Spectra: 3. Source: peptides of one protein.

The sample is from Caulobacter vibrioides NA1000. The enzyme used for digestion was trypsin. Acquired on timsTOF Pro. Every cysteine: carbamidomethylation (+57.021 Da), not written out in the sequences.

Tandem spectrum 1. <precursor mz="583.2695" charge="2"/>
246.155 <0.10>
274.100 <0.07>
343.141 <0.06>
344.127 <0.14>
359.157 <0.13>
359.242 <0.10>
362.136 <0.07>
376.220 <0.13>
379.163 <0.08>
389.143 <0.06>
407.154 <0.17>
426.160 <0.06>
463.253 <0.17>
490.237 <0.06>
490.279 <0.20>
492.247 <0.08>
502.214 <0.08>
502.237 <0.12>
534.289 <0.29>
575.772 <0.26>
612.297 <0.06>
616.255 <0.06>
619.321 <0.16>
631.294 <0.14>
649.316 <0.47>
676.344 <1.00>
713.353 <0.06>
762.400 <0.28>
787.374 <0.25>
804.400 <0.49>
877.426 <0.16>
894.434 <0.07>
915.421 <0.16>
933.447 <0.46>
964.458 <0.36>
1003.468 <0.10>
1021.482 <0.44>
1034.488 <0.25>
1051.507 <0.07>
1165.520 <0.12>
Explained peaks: 246.16: y2; 344.13: b3-H2O; 359.16: TEQ internal; 359.24: y3; 362.14: b3; 490.28: y4; 619.32: y5; 676.34: y6; 787.37: y7-NH3; 804.40: y7; 933.45: y8; 1034.49: y9
Best hit: MTEQGEMIAR
Est. probability: 99%

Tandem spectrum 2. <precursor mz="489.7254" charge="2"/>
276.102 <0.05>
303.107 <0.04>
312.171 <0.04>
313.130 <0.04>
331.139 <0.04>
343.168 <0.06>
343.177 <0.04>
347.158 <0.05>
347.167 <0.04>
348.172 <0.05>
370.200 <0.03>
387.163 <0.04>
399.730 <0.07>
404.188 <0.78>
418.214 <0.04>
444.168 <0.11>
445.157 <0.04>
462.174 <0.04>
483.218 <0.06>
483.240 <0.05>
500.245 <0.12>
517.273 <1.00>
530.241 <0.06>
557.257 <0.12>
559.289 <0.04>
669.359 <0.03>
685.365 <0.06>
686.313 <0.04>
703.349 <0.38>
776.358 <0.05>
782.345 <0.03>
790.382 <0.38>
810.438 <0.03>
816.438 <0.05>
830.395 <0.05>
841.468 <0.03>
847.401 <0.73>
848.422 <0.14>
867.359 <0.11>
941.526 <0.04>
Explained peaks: 276.10: b3; 313.13: GSW-H2O internal; 331.14: GSW internal; 343.18: y6-H2O++; 347.17: y3; 387.16: y4-NH3; 404.19: y4; 444.17: b4-H2O; 462.17: b4; 500.25: y5-NH3; 517.27: y5; 557.26: b5-H2O; 686.31: y6-NH3; 703.35: y6; 790.38: y7; 847.40: y8
Best hit: MGSWLGGDR
Est. probability: 99%

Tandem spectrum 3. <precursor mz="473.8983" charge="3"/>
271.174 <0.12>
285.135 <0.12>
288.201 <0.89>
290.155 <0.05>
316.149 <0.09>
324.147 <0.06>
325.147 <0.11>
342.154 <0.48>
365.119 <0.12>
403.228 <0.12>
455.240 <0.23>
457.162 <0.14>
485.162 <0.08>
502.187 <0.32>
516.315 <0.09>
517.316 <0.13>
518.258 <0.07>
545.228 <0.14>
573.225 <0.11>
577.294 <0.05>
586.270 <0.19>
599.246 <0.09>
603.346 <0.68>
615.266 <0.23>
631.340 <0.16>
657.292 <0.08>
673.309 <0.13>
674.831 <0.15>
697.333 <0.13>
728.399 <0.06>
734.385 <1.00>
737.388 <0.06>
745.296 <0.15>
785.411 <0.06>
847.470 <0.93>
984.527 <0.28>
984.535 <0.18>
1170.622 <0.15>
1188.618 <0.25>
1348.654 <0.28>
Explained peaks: 271.17: y2-NH3; 285.14: FH internal; 288.20: y2; 316.15: SLD internal; 342.15: GFH internal; 403.23: y3; 455.24: GFHL internal; 502.19: CGFH internal; 516.32: y4; 545.23: a5; 573.23: b5; 603.35: y5; 674.83: y11++; 734.39: y6; 847.47: y7; 984.53: y8; 1170.62: y10-H2O; 1188.62: y10; 1348.65: y11
Best hit: ACGFHLMSLDLR
Est. probability: 99%

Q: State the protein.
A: Phosphoenolpyruvate carboxylase (ppc, Q9A871).

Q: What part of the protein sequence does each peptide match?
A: MGSWLGGDR (252-260), ACGFHLMSLDLR (403-414), MTEQGEMIAR (642-651).

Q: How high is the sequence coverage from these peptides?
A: They cover 31 of 909 residues (3%).